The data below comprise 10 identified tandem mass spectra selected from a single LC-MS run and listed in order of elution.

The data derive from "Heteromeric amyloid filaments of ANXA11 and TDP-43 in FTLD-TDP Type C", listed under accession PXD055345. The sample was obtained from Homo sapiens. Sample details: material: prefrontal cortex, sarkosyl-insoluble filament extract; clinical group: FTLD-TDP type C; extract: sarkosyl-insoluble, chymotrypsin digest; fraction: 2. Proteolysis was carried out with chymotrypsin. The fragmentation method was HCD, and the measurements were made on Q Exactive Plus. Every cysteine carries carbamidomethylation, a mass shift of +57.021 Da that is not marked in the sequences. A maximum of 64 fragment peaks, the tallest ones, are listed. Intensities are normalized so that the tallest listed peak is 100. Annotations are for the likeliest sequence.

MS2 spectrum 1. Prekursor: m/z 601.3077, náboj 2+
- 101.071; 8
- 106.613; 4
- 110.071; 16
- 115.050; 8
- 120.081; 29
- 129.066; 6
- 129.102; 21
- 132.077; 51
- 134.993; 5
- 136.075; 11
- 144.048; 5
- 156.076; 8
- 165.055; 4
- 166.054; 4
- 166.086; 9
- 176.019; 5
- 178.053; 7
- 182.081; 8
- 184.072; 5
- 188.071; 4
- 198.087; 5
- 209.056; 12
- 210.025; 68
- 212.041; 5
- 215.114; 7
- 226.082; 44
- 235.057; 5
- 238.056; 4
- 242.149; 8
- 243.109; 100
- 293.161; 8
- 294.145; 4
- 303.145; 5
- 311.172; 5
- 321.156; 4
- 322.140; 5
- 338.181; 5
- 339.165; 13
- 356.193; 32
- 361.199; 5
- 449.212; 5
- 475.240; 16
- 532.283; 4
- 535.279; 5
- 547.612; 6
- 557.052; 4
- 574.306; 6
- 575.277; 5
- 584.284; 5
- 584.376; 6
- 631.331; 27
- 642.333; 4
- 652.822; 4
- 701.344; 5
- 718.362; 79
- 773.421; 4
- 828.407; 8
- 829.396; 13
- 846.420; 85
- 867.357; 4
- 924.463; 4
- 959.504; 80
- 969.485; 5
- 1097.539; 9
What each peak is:
| m/z | ion |
|---|---|
| 361.199 | y_2 +RW |
| 475.240 | y_3 +N |
| 574.306 | y_4 +V |
| 631.331 | y_5 +G |
| 718.362 | y_6 +S |
| 846.420 | y_7 +Q |
| 959.504 | y_8 +L |
| 243.109 | b_2 +NQ |
| 356.193 | b_3 +L |
| 828.407 | y_7-H2O |
| 829.396 | y_7-NH3 |
| 535.279 | y_9-H2O 2+ |
| 226.082 | b_2-NH3 |
| 338.181 | b_3-H2O |
| 339.165 | b_3-NH3 |
| 215.114 | a_2 |
| 242.149 | int. QL |
| 101.071 | Q immonium |
Sequence: NQLQSGVNRW, 0.99

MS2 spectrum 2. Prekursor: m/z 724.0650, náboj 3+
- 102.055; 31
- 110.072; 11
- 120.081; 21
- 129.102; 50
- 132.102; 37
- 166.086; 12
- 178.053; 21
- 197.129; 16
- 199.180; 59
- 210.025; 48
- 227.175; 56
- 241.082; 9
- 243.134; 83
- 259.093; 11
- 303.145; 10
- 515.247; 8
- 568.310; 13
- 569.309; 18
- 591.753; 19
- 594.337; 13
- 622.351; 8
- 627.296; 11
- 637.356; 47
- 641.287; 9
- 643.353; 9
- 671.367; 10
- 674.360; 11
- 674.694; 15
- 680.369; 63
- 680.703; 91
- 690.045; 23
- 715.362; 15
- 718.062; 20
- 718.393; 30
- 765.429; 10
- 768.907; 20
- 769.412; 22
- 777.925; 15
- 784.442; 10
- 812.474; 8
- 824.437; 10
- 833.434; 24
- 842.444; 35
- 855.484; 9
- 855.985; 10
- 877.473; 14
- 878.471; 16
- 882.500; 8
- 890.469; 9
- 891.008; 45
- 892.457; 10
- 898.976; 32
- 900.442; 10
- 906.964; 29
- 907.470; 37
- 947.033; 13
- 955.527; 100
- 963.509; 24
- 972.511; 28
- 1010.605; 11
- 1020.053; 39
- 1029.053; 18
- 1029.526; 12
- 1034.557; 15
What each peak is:
| m/z | ion |
|---|---|
| 132.102 | y_1 +L |
| 898.976 | y_17 2+ |
| 972.511 | y_18 2+ +F |
| 1029.053 | y_19 2+ +L |
| 227.175 | b_2 +IL |
| 1010.605 | b_9 |
| 855.484 | b_16 2+ |
| 891.008 | b_17 2+ +A |
| 955.527 | b_18 2+ +E |
| 1020.053 | b_19 2+ +E |
| 243.134 | y_2-H2O |
| 890.469 | y_17-NH3 2+ |
| 963.509 | y_18-H2O 2+ |
| 882.500 | b_17-NH3 2+ |
| 199.180 | a_2 |
| 718.062 | prec-H2O 3+ |
| 718.393 | prec-NH3 3+ |
| 241.082 | int. EE-H2O |
| 259.093 | int. EE |
| 102.055 | E immonium |
| 120.081 | F immonium |
| 855.985 | b_16 2+ iso1 |
Sequence: ILFPRKPSAPKKGDSSAEEL, 0.90

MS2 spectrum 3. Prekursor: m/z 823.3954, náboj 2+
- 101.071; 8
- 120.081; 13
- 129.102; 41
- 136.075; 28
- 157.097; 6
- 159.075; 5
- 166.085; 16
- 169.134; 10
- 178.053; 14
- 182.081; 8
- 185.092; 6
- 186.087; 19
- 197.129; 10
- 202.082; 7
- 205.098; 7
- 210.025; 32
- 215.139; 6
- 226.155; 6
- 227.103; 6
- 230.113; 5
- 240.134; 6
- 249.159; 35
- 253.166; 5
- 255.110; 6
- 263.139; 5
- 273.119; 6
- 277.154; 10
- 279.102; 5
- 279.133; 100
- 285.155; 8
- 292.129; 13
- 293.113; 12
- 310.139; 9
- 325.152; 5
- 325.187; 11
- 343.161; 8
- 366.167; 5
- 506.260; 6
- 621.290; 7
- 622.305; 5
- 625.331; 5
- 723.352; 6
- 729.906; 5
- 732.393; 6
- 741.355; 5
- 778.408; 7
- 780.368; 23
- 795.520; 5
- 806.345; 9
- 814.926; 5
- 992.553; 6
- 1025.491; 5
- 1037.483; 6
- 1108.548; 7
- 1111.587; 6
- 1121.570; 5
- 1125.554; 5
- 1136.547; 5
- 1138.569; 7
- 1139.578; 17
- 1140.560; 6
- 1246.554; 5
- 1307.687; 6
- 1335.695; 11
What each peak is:
| m/z | ion |
|---|---|
| 182.081 | y_1 +Y |
| 279.133 | y_2 +P |
| 366.167 | y_3 +S |
| 621.290 | y_6 +PTG |
| 186.087 | b_2 +AN |
| 285.155 | b_3 +V |
| 1025.491 | b_11 |
| 255.110 | int. ANS-H2O |
| 273.119 | int. ANS |
| 325.187 | int. GPVA |
| 343.161 | int. PTGS |
| 136.075 | Y immonium |
Sequence: ANVTGPVANSNPTGSPY, 0.90

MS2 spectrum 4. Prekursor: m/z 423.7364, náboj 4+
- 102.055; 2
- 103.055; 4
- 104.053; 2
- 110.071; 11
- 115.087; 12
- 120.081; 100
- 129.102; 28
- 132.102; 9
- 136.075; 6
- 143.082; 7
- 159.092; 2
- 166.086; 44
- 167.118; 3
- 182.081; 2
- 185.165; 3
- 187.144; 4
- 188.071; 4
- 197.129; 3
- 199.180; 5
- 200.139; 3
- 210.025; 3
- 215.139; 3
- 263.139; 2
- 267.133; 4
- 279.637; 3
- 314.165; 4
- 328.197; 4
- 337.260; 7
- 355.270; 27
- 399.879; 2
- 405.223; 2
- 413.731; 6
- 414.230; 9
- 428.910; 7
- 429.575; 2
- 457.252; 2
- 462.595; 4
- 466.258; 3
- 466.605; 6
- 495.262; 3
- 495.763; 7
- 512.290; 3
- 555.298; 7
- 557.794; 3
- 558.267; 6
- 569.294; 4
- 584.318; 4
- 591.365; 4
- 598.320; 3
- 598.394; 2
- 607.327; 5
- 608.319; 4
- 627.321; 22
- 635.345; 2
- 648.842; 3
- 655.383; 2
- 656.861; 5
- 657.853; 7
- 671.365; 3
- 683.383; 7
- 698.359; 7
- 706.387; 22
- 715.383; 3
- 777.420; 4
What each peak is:
| m/z | ion |
|---|---|
| 166.086 | y_1 +F |
| 267.133 | y_2 +T |
| 512.290 | b_5 |
| 627.321 | b_6 +D |
| 314.165 | b_6 2+ |
| 698.359 | b_7 +A |
| 413.731 | b_8 2+ +K |
| 557.794 | b_10 2+ +CK |
| 607.327 | b_11 2+ +V |
| 405.223 | b_11 3+ |
| 656.861 | b_12 2+ +V |
| 495.262 | b_5-NH3 |
| 598.320 | b_11-H2O 2+ |
| 187.144 | int. IT-CO |
| 197.129 | int. IT-H2O |
| 200.139 | int. AK |
| 215.139 | int. IT |
| 120.081 | F immonium |
Sequence: AGRINDAKCKVVITF, 0.99

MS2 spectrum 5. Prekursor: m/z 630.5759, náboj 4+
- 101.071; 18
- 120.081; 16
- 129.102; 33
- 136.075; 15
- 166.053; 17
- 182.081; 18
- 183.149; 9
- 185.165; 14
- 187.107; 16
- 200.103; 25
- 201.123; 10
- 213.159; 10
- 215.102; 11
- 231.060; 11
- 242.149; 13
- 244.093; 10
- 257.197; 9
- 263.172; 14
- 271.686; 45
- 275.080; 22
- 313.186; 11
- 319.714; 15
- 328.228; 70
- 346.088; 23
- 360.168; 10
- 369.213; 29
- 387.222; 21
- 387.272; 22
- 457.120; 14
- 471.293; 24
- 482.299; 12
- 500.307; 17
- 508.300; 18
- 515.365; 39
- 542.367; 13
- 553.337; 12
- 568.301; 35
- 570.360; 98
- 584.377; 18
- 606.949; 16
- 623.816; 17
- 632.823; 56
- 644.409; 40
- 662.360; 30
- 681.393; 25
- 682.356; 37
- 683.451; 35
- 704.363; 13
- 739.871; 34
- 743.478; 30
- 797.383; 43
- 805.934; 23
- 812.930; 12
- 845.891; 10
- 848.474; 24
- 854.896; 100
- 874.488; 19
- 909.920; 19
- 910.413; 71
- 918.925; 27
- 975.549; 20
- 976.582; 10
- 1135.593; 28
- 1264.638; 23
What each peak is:
| m/z | ion |
|---|---|
| 387.272 | y_3 +RVL |
| 515.365 | y_4 +K |
| 644.409 | y_5 +E |
| 743.478 | y_6 +V |
| 1135.593 | y_9 +CTM |
| 568.301 | y_9 2+ |
| 1264.638 | y_10 +E |
| 632.823 | y_10 2+ |
| 682.356 | y_11 2+ +V |
| 739.871 | y_12 2+ +D |
| 797.383 | y_13 2+ +D |
| 854.896 | y_14 2+ +D |
| 918.925 | y_15 2+ +Q |
| 257.197 | b_2 +KK |
| 129.102 | b_2 2+ |
| 471.293 | b_4 +DV |
| 570.360 | b_5 +V |
| 213.159 | y_2-H2O |
| 623.816 | y_10-H2O 2+ |
| 845.891 | y_14-H2O 2+ |
| 909.920 | y_15-H2O 2+ |
| 910.413 | y_15-NH3 2+ |
| 553.337 | b_5-NH3 |
| 542.367 | a_5 |
| 187.107 | int. DV-CO |
| 215.102 | int. DV |
| 231.060 | int. DD |
| 242.149 | int. IQ |
| 244.093 | int. QD |
| 346.088 | int. DDD |
| 101.071 | Q immonium |
Sequence: KKDVVIQDDDVECTMVEKRVL, 0.99

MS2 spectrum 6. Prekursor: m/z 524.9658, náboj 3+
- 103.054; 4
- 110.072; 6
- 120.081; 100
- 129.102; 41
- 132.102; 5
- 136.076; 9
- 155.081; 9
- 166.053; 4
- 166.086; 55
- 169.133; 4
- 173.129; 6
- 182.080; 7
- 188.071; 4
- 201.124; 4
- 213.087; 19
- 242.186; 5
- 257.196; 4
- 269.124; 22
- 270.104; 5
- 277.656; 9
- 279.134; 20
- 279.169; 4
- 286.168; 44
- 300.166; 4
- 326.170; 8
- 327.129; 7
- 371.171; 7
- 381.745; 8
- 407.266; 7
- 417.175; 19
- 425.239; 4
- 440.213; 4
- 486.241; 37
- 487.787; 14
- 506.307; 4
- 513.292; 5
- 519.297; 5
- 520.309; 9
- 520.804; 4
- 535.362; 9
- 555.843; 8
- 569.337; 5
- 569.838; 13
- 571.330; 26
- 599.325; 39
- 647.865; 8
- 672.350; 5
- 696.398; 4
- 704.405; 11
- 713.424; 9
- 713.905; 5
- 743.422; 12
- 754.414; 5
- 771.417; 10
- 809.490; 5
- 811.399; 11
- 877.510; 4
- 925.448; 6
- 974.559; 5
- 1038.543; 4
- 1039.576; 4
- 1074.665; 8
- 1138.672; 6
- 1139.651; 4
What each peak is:
| m/z | ion |
|---|---|
| 166.086 | y_1 +F |
| 279.169 | y_2 +L |
| 407.266 | y_3 +K |
| 535.362 | y_4 +K |
| 381.745 | y_6 2+ +NL |
| 877.510 | y_7 +D |
| 974.559 | y_8 +P |
| 487.787 | y_8 2+ |
| 486.241 | b_5 |
| 599.325 | b_6 +L |
| 300.166 | b_6 2+ |
| 811.399 | b_8 +PD |
| 925.448 | b_9 +N |
| 1038.543 | b_10 +L |
| 647.865 | b_12 2+ +KK |
| 704.405 | b_13 2+ +L |
| 713.905 | y_12-H2O 2+ |
| 571.330 | a_6 |
| 519.297 | prec-NH3 3+ |
| 213.087 | int. PD |
| 242.186 | int. LK |
| 257.196 | int. KK |
| 326.170 | int. LPD |
| 327.129 | int. PDN |
| 440.213 | int. NLPD |
| 696.398 | int. PDNLKK |
| 120.081 | F immonium |
Sequence: AGRSNLPDNLKKLF, 0.99

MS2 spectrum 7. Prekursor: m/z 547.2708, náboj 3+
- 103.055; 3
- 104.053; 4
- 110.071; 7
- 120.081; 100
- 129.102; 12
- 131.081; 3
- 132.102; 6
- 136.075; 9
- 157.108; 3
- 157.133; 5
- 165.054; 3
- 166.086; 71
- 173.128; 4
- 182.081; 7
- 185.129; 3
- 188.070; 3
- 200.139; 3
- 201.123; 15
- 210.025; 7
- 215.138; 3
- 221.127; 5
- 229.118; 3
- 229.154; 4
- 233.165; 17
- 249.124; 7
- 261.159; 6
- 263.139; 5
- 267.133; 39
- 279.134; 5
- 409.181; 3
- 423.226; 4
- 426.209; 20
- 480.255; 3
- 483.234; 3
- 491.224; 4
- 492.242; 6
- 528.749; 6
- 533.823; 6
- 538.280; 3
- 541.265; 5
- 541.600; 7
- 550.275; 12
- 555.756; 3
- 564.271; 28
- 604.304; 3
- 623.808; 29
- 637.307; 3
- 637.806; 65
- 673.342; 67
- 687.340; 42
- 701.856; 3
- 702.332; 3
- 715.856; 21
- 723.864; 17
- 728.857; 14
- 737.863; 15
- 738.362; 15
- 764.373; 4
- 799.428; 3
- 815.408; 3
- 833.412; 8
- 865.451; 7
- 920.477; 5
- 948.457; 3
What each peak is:
| m/z | ion |
|---|---|
| 166.086 | y_1 +F |
| 267.133 | y_2 +T |
| 426.209 | b_4 |
| 483.234 | b_5 +G |
| 528.749 | b_10 2+ |
| 564.271 | b_11 2+ +A |
| 637.806 | b_12 2+ +F |
| 687.340 | b_13 2+ +V |
| 737.863 | b_14 2+ +T |
| 249.124 | y_2-H2O |
| 409.181 | b_4-NH3 |
| 555.756 | b_11-NH3 2+ |
| 728.857 | b_14-H2O 2+ |
| 541.265 | prec-H2O 3+ |
| 541.600 | prec-NH3 3+ |
| 173.128 | int. LS-CO |
| 201.123 | int. LS |
| 120.081 | F immonium |
| 738.362 | b_14 2+ iso1 |
Sequence: RGPDGLSRGCAFVTF, 0.99

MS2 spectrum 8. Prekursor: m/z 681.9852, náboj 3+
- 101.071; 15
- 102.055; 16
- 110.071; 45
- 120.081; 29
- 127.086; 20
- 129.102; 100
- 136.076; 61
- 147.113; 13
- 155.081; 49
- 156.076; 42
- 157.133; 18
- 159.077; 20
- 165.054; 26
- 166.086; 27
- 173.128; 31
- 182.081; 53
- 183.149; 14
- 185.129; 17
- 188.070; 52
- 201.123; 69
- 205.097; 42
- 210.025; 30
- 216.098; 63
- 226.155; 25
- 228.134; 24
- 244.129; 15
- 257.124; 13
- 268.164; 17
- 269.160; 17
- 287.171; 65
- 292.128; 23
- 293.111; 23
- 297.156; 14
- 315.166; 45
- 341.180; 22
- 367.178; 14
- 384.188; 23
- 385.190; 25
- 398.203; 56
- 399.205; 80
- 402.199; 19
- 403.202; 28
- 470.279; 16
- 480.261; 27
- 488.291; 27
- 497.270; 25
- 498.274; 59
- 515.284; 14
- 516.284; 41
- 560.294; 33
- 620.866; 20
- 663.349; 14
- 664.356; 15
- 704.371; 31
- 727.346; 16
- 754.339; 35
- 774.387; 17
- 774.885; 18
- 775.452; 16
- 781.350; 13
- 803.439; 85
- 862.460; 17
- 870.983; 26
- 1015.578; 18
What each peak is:
| m/z | ion |
|---|---|
| 182.081 | y_1 +Y |
| 155.081 | b_2 +GP |
| 268.164 | b_3 +L |
| 727.346 | b_7 |
| 754.339 | b_15 2+ |
| 292.128 | y_2-H2O |
| 293.111 | y_2-NH3 |
| 127.086 | a_2 |
| 101.071 | Q immonium |
| 102.055 | E immonium |
| 110.071 | H immonium |
| 136.076 | Y immonium |
Sequence: GPLGECIIAGHESGELNQY, 0.90

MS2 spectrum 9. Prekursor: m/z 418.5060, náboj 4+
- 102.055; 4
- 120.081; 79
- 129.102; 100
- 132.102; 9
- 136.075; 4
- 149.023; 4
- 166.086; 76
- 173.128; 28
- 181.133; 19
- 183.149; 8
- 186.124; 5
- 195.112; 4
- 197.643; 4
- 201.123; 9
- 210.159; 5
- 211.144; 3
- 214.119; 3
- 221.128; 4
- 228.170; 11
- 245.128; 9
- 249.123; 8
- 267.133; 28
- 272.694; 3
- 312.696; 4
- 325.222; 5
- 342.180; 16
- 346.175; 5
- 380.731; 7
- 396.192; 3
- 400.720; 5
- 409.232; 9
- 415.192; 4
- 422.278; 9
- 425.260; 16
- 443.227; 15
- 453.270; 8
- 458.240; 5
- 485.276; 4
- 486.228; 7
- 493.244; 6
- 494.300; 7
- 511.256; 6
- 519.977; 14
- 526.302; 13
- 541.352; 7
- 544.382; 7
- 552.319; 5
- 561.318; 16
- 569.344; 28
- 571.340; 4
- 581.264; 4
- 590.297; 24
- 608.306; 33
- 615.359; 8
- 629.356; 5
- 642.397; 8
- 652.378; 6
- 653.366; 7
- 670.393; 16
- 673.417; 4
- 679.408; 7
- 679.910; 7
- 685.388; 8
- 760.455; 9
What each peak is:
| m/z | ion |
|---|---|
| 132.102 | y_1 +L |
| 544.382 | y_5 |
| 272.694 | y_5 2+ |
| 673.417 | y_6 +E |
| 760.455 | y_7 +S |
| 380.731 | y_7 2+ |
| 494.300 | y_10 2+ +GGL |
| 615.359 | y_12 2+ +EL |
| 679.408 | y_13 2+ +K |
| 453.270 | y_13 3+ |
| 519.977 | y_15 3+ +SL |
| 201.123 | b_2 +IS |
| 571.340 | b_5 +LKE |
| 670.393 | y_13-H2O 2+ |
| 173.128 | a_2 |
| 102.055 | E immonium |
| 679.910 | y_13 2+ iso1 |
Sequence: ISLKELGGLSEGKKVL, 0.99
Apparently also in the isolation window: KVPPFTF [z=2] - y_1 166.086, b_2 228.170, y_2 267.133, b_3 325.222, b_4 422.278, y_4 511.256, b_5 569.344, y_5 608.306

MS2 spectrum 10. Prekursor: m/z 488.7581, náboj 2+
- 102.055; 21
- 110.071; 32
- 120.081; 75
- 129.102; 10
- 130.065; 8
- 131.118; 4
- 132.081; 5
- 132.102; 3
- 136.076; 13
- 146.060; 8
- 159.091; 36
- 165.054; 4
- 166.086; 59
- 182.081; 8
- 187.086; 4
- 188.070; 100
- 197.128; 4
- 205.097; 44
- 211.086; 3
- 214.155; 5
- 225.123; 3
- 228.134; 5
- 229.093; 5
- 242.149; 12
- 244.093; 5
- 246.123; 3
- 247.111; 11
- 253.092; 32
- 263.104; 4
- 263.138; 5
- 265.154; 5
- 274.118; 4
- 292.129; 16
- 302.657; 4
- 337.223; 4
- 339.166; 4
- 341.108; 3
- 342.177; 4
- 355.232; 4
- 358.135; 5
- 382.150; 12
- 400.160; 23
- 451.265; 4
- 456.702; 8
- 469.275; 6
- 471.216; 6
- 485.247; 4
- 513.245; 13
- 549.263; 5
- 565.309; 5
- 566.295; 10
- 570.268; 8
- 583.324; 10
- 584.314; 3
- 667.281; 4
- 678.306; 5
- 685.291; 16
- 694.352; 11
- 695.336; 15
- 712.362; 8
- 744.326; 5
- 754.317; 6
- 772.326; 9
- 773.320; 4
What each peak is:
| m/z | ion |
|---|---|
| 166.086 | y_1 +F |
| 265.154 | y_2 +V |
| 242.149 | b_2 +QI |
| 355.232 | b_3 +L |
| 469.275 | b_4 +N |
| 583.324 | b_5 +N |
| 712.362 | b_6 +E |
| 225.123 | b_2-NH3 |
| 337.223 | b_3-H2O |
| 451.265 | b_4-H2O |
| 565.309 | b_5-H2O |
| 566.295 | b_5-NH3 |
| 694.352 | b_6-H2O |
| 695.336 | b_6-NH3 |
| 214.155 | a_2 |
| 342.177 | int. LNN |
| 358.135 | int. NNE |
| 471.216 | int. LNNE |
| 102.055 | E immonium |
| 120.081 | F immonium |
Sequence: QILNNEVF, 0.99